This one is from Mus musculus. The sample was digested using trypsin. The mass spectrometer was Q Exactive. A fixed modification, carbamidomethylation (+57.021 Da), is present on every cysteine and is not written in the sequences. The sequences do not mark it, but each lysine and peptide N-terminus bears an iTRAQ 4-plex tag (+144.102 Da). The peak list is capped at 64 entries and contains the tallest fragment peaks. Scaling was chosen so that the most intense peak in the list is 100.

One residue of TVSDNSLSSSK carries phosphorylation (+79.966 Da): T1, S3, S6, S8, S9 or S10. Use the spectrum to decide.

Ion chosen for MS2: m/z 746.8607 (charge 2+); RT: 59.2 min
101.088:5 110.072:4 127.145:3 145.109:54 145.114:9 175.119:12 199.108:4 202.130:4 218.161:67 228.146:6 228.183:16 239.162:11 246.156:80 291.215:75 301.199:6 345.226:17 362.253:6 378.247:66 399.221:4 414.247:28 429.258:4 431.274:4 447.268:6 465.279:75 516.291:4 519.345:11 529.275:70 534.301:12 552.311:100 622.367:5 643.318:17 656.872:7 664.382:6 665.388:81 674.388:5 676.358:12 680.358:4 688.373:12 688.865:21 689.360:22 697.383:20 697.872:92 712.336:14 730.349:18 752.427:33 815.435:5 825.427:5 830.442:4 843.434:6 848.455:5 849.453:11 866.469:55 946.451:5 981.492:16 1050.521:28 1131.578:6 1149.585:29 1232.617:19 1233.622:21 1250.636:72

Result: site S3, TVS[Phospho]DNSLSSSK. Take b1 at 246.156 and b2 at 345.226: this evidence fits S3 and not T1. Looking at y6 at 752.427, y7 at 866.469 and y8 at 981.492, the match is with S3, not with S6. Ion(s) y4 at 552.311, y5 at 665.388 and y7 at 866.469: match for S3, no match for S8.

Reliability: 0.99
Identified fragments: 145.109: intact tag | 218.161: a1 | 246.156: b1 | 291.215: y1 | 345.226: b2 | 378.247: y2 | 414.247: b3-H3PO4 | 447.268: y3-H2O | 465.279: y3 | 529.275: b4-H3PO4 | 534.301: y4-H2O | 552.311: y4 | 643.318: b5-H3PO4 | 665.388: y5 | 697.872: parent-H3PO4++ | 730.349: b6-H3PO4 | 752.427: y6 | 843.434: b7-H3PO4 | 848.455: y7-H2O | 866.469: y7 | 981.492: y8 | 1050.521: y9-H3PO4 | 1149.585: y10-H3PO4